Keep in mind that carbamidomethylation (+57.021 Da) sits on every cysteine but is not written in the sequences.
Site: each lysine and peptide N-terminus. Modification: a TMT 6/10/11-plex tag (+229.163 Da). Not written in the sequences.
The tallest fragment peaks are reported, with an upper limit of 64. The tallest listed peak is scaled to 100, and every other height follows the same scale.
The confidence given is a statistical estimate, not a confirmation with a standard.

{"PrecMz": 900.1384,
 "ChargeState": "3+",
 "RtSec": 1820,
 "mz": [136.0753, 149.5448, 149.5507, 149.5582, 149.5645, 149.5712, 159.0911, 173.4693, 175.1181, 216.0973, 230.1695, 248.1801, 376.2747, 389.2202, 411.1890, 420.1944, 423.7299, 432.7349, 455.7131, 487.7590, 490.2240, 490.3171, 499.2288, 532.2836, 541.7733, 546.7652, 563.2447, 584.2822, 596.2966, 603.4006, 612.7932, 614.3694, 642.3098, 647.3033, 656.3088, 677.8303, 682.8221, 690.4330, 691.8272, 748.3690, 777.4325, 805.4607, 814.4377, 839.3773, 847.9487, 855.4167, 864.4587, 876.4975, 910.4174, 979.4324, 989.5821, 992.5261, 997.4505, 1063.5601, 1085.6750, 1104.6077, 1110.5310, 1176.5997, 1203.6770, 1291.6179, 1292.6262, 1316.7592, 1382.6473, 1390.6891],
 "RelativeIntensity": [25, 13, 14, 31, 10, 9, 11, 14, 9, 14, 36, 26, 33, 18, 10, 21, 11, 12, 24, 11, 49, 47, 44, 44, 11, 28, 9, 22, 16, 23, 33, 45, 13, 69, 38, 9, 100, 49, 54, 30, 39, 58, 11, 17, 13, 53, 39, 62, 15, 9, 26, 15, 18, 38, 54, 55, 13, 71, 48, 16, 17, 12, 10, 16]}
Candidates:
* DNHQDASIGGSAIVDLADSLNK, probability 0.99
PTMs: only the fixed ones
Explained intensity: 63%
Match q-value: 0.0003
Protein's organism: Chaetomium thermophilum
Observed mass: 2697.393 Da
Peak labels: 216.0973 = GSA internal | 230.1695 = cleaved tag | 376.2747 = y1 | 411.1890 = b5-H2O^2 | 420.1944 = b5^2 | 455.7131 = b6^2 | 490.2240 = b7-H2O^2 | 490.3171 = y2 | 499.2288 = b7^2 | 546.7652 = b8-H2O^2 | 584.2822 = b9^2 | 596.2966 = b3 | 603.4006 = y3 | 612.7932 = b10^2 | 647.3033 = b11-H2O^2 | 656.3088 = b11^2 | 682.8221 = b12-H2O^2 | 690.4330 = y4 | 691.8272 = b12^2 | 748.3690 = b13^2 | 805.4607 = y5 | 839.3773 = b5 | 855.4167 = b15^2 | 876.4975 = y6 | 910.4174 = b6 | 979.4324 = b7-H2O | 989.5821 = y7 | 997.4505 = b7 | 1104.6077 = y8 | 1110.5310 = b8 | 1203.6770 = y9 | 1316.7592 = y10 | 1382.6473 = b12

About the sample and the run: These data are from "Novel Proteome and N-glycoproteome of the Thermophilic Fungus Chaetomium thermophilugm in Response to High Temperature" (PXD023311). This sample is of Thermochaetoides thermophila origin. Conditions of this sample: strain: CGMCC 3.17990; material: mycelium; medium: CCM medium; time: 3 days growth; temperature: 30, 50 and 55 °C mixed in one TMT set; fraction: 12. enzyme=trypsin. Spectra were recorded on Q Exactive Plus using HCD fragmentation.